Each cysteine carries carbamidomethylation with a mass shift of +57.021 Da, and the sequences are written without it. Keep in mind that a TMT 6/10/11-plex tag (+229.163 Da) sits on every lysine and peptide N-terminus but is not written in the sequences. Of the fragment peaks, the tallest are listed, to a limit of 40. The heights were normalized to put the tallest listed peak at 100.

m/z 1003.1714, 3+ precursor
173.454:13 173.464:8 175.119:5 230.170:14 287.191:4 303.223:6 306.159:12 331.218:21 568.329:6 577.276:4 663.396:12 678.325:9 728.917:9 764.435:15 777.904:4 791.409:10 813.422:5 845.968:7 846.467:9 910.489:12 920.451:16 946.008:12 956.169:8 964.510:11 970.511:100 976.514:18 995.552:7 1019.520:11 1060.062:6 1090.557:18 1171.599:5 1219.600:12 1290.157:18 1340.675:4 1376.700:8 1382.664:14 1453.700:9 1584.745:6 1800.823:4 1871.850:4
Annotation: 175.119 = y1 | 230.170 = whole tag | 303.223 = a1 | 306.159 = y2 | 331.218 = b1 | 568.329 = b4-H3PO4 | 577.276 = y5 | 663.396 = b9-H3PO4^2 | 678.325 = y6 | 728.917 = b10-H3PO4^2 | 764.435 = b11-H3PO4^2 | 777.904 = b10^2 | 791.409 = y7 | 813.422 = b11^2 | 845.968 = b12-H3PO4^2 | 846.467 = b12-H3PO4^2+i | 910.489 = b13-H3PO4^2 | 920.451 = y8 | 946.008 = b14-H3PO4^2 | 970.511 = precursor-H3PO4^3 | 1019.520 = y9 | 1060.062 = b16-H3PO4^2 | 1090.557 = y10 | 1171.599 = y19^2 | 1219.600 = y11 | 1290.157 = y22-H3PO4^2 | 1382.664 = y12 | 1453.700 = y13 | 1584.745 = y14 | 1800.823 = y16 | 1871.850 = y17
Interpretation: TPAS(ph)KIASEMAYEAVELTAAEMR (confidence 0.98)
Mods: phosphorylation on S4
Precursor error: +2.5 ppm
Intensity explained: 83%
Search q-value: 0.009
Source protein: A-kinase anchor protein 4 (AKAP4, Q5JQC9)
Location: 265-287
Organism: Homo sapiens
Residues whose order the peaks leave open: P2-S4, K5-I6, S8-E9, A19-E21

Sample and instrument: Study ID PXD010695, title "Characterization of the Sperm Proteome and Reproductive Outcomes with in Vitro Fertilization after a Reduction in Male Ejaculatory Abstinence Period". Sample organism: Homo sapiens. Recorded for this sample: material: sperm from semen; clinical group: normal. Digestion: trypsin. The mass spectrometer used was Orbitrap Fusion, with HCD as the fragmentation method.